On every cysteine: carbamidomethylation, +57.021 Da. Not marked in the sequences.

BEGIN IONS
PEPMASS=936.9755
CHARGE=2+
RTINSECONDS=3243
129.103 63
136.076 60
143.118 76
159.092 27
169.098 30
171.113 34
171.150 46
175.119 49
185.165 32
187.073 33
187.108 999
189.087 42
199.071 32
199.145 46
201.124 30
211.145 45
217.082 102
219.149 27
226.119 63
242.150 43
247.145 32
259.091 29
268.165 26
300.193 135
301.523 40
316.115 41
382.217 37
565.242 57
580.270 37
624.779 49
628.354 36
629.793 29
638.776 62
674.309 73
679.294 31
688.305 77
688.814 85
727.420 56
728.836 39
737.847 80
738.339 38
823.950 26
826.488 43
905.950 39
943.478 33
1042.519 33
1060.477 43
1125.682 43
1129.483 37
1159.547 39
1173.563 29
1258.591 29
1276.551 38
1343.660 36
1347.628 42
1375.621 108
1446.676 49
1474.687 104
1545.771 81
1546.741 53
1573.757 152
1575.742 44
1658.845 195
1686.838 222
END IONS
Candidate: SESEGEEPQRFVVVLPA (secure, 99%)
Elemental formula: C82H129N21O29; Mass error: +5.3 ppm; Backbone bonds with an ion: 8 of 16; Stretches of unproven order: S1-E2, S3-E7, P8-R10, P16-A17
Labelled peaks:
169.098 y2-H2O+
171.150 VV-CO internal
187.073 EG internal
187.108 y2+
189.087 a2+
199.071 b2-H2O+
199.145 VV internal
211.145 LP internal
217.082 b2+
219.149 FV-CO internal
226.119 PQ internal
247.145 FV internal
259.091 EE internal
300.193 y3+
316.115 EGE internal
565.242 b10++
628.354 PQRFV internal
638.776 b11++
688.305 b12++
688.814 b12++ 13C
728.836 b13-H2O++
737.847 b13++
1125.682 y10+
1129.483 b10+
1276.551 b11+
1347.628 a12+
1375.621 b12+
1474.687 b13+
1573.757 b14+
1658.845 a15+
1686.838 b15+

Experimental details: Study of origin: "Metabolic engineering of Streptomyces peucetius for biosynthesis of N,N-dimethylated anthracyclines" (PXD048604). Sampled organism(s): Streptomyces peucetius subsp. caesius. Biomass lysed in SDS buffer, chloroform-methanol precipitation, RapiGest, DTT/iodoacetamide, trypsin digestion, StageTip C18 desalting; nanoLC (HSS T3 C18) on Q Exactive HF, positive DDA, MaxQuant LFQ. The proteins were cleaved with trypsin. The instrument was Q Exactive HF, and the fragmentation method was HCD.